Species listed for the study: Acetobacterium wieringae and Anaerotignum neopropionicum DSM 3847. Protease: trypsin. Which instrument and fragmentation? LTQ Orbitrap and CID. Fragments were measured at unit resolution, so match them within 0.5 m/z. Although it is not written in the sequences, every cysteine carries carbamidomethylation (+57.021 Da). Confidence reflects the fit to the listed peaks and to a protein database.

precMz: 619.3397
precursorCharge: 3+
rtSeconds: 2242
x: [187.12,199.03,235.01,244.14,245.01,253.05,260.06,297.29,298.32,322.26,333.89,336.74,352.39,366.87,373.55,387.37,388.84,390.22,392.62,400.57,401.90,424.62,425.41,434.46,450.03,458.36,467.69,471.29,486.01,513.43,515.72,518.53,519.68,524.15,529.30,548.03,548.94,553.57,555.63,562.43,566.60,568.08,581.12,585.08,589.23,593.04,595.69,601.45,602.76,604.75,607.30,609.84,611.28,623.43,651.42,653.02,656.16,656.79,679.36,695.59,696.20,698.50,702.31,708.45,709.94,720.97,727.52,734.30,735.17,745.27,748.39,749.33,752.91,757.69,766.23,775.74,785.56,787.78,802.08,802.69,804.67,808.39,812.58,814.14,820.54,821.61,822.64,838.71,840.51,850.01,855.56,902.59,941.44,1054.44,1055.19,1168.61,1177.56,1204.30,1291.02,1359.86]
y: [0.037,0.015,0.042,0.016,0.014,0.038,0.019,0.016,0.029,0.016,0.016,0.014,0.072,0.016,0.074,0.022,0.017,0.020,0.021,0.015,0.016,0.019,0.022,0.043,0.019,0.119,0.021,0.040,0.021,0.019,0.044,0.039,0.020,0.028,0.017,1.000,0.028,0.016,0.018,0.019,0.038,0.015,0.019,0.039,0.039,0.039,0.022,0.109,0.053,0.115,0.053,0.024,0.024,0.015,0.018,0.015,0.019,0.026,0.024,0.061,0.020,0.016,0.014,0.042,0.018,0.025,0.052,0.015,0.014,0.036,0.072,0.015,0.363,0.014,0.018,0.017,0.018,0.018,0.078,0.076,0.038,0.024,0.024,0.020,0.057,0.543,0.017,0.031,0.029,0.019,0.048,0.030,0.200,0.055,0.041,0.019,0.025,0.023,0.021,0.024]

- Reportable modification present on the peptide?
  None.

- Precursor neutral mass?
  Result 1854.997 Da; calc: (m/z − 1.00728) × 3.

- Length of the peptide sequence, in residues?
  A total of 17 residues.

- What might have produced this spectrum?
  TLHDVIFDIGGGIKQDK
How sure: almost certain, 99%

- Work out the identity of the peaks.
  548.03 = y15+++ | 821.61 = y15++ | 752.91 = y14++ | 941.44 = b8 | 458.36 = y9++ | 604.75 = b12-H2O++ or b12-NH3++ | 695.59 = y13++ | 1054.44 = b9 | 855.56 = b16++ | 515.72 = y10++ | 471.29 = b8++ | 589.23 = y11++ | 187.12 = a2 | 745.27 = y7 | 1177.56 = y11 | 679.36 = b6 | 808.39 = b7-H2O

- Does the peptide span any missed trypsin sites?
  1, located after K14.

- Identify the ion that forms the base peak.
  m/z 548.03, ion y15+++, the last 15 residues (HDVIFDIGGGIKQDK), charge 3+.